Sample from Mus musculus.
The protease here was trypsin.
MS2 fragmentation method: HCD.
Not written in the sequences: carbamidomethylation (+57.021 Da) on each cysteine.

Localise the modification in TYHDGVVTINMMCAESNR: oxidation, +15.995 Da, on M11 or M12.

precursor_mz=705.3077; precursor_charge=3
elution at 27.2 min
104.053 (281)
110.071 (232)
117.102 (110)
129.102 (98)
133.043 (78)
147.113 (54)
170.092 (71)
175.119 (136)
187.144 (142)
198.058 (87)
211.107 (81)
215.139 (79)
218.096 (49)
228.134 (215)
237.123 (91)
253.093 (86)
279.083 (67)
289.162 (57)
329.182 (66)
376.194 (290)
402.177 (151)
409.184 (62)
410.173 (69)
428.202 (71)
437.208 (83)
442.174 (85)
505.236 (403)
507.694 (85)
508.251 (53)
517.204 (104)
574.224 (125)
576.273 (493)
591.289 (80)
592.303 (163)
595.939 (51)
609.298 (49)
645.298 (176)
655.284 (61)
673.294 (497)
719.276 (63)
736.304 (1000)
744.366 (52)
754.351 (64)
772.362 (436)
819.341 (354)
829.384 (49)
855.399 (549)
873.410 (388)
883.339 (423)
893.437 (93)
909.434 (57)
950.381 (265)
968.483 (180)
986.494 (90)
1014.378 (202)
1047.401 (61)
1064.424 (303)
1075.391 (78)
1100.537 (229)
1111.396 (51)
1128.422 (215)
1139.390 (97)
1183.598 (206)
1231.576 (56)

There is a fit between y7(2+) at 442.174, y7 at 883.339 and b11 at 1231.576 and M12, and none between y7(2+) at 442.174, y7 at 883.339 and b11 at 1231.576 and M11. The peptide is TYHDGVVTINMM[+15.9949]CAESNR; the site is M12.

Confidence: 0.99
Fragment assignments:
imm M: 104.053
imm H: 110.071
imm C(cam): 133.043
y1: 175.119
internal TI-CO: 187.144
internal TI: 215.139
internal IN: 228.134
a2: 237.123
internal HD: 253.093
internal MM[+15.9949]: 279.083
y2: 289.162
internal TIN: 329.182
y3: 376.194
b3: 402.177
internal HDGV: 409.184
y7-CH4SO(2+): 410.173
b8-H2O(2+): 428.202
b8(2+): 437.208
y7(2+): 442.174
y4: 505.236
y8(2+): 507.694
b4: 517.204
b5: 574.224
y5: 576.273
a6: 645.298
b6-H2O: 655.284
b6: 673.294
y6-NH3: 719.276
y6: 736.304
a7: 744.366
b7-H2O: 754.351
b7: 772.362
y7-CH4SO: 819.341
b8-H2O: 855.399
b8: 873.410
y7: 883.339
y8-CH4SO: 950.381
b9-H2O: 968.483
b9: 986.494
y8: 1014.378
y9-CH4SO: 1064.424
b10: 1100.537
y9-NH3: 1111.396
y9: 1128.422
b11: 1231.576